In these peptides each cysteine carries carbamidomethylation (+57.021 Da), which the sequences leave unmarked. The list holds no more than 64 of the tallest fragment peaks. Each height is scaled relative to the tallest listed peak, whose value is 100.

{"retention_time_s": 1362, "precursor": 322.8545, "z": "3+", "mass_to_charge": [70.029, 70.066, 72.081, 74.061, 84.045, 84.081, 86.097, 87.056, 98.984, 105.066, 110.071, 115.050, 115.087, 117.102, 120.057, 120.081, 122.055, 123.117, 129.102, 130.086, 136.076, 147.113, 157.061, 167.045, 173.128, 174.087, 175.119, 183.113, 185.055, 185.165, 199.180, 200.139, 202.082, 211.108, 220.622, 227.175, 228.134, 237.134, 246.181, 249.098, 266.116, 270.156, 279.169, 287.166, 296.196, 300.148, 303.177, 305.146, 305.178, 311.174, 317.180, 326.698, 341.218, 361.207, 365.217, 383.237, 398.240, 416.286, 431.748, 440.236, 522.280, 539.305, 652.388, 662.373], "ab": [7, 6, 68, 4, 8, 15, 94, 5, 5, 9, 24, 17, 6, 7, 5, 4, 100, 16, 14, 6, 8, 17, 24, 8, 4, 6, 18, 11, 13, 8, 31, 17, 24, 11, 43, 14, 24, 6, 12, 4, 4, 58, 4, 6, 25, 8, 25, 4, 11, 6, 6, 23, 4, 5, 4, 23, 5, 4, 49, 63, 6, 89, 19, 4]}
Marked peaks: 175.119 -> y1; 303.177 -> y2; 440.236 -> y3; 220.622 -> y3++; 539.305 -> y4; 270.156 -> y4++; 652.388 -> y5; 326.698 -> y5++; 383.237 -> y6++; 202.082 -> b2; 522.280 -> y4-NH3; 431.748 -> y7-NH3++; 185.055 -> b2-NH3; 174.087 -> a2; 317.180 -> precursor-NH3+++; 199.180 -> int(LI-CO); 200.139 -> int(NL-CO); 227.175 -> int(LI); 228.134 -> int(NL); 237.134 -> int(VH); 341.218 -> int(NLI); 72.081 -> V immonium; 84.045 -> Q-NH3 immonium; 86.097 -> L/I immonium; 87.056 -> N immonium; 110.071 -> H immonium
Shortlist:
1. SNLIVHQR (80%)
2. SNLLVHQR (20%)
Mass alone cannot separate the I and L versions.
Precursor neutral mass: 965.542 Da

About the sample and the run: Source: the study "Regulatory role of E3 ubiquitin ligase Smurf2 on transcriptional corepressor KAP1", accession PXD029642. The sample was prepared from Homo sapiens. Sample details: strain: HEK293T; material: cells; genotype: FLAG-KAP1 overexpression. Digestion was done with trypsin. The measurements used Q Exactive as the mass spectrometer and HCD for fragmentation.